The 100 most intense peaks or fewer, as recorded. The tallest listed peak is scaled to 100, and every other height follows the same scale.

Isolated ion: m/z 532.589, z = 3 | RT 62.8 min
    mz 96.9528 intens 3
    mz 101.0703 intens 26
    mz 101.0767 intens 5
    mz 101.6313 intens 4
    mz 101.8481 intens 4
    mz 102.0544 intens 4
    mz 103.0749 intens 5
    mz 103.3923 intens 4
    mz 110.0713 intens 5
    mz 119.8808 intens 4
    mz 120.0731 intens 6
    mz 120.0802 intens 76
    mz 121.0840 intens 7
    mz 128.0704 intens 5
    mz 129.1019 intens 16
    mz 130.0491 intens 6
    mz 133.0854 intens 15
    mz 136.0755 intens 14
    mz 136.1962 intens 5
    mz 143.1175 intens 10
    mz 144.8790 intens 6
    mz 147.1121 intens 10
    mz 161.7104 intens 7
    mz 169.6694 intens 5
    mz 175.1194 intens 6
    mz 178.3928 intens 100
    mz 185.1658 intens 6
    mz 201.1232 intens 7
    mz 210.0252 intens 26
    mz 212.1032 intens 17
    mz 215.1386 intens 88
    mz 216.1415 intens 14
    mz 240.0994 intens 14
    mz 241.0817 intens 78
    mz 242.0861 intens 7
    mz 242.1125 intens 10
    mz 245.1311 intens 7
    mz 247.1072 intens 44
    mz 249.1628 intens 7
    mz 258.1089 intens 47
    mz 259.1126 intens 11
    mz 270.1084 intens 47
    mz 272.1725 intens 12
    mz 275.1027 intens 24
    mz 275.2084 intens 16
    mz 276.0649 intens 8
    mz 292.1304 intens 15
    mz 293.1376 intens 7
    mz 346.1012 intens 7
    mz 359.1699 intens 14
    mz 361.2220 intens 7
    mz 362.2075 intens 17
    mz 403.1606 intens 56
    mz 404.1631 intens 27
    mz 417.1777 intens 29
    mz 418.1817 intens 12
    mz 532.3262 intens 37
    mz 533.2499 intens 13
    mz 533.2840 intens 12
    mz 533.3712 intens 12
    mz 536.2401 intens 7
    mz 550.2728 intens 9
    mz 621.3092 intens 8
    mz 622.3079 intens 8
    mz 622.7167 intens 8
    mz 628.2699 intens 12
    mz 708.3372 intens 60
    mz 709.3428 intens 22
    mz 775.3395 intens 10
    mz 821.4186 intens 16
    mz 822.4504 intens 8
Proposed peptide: (+26.02)-ENFPNFLSAC(+57.02)DKK
Probability: 90%
Mods: an acetaldehyde adduct on the N-terminus and carbamidomethylation on C10
Matched intensity: 32%
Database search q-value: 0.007
Order not fixed by the main ion series: E1-N2, P4-N5, C10-D11
Interpreted peaks:
imm F: 120.0802
y6: 708.3372
b2: 270.1084
b3: 417.1777
int. C(+57.02)DK: 404.1631
y6+i: 709.3428
y7: 821.4186
y2: 275.2084
y1-18: 129.1019
int. NFP: 359.1699
b5: 628.2699
b3+i: 418.1817
b6: 775.3395
y1: 147.1121
a2: 242.1125
y4: 550.2728
y5: 621.3092
imm F+i: 121.0840
a1: 128.0704
imm E: 102.0544

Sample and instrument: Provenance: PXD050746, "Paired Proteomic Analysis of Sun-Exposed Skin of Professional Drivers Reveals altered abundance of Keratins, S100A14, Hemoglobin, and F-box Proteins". organism=Homo sapiens. Recorded for this sample: material: facial skin (microdermabrasion sample). The protease here was trypsin. Recorded with HCD fragmentation (instrument: Orbitrap Fusion Lumos).